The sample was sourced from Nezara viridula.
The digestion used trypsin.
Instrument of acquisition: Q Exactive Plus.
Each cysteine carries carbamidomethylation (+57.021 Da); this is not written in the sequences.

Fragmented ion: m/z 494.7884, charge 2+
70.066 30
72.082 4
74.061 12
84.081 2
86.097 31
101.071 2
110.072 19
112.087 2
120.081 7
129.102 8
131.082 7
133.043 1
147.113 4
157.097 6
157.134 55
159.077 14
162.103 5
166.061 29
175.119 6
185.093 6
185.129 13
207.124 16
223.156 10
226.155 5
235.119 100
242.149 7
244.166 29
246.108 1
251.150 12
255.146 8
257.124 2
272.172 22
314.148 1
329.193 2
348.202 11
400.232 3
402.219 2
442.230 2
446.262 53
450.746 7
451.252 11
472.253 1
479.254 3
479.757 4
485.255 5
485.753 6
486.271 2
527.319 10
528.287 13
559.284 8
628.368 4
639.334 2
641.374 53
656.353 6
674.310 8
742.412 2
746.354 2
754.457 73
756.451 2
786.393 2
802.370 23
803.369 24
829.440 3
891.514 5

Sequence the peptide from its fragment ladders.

Precursor at m/z 494.7884 and 2+, hence neutral mass 987.562 Da.

y ions read from the C-terminal end; the starting point is water plus a proton (19.018):
y1 175.119: +156.101 = R
y2 272.172: +97.053 = P
y3 400.232: +128.060 = Q
y4 528.287: +128.055 = Q
y5 641.374: +113.087 = L/I
y6 754.457: +113.083 = L/I
y7 891.514: +137.057 = H
MH+ minus the last y ion: 97.06 = P

The b series goes from the N-terminus, and its starting value is a proton (1.007):
b2 235.119: +234.112 = a gap that fits A + Y, or F + S, or H + P (order open)
b3 348.202: +113.083 = L/I

Sequence matched: PHIIQQPR (theoretical mass 987.561 Da). Telling L from I takes more than these masses.

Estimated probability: 99%
Fragment assignments:
imm P: 70.07
imm L/I: 86.10
imm Q: 101.07
imm H: 110.07
imm R-NH3: 112.09
y1: 175.12
a2: 207.12
int. HI-CO: 223.16
b2: 235.12
int. IQ: 242.15
int. HI: 251.15
y2-NH3: 255.15
int. QQ: 257.12
y2: 272.17
b3: 348.20
y3: 400.23
y7^2: 446.26
precursor-NH3^2: 486.27
y4: 528.29
y5: 641.37
y6: 754.46
y7: 891.51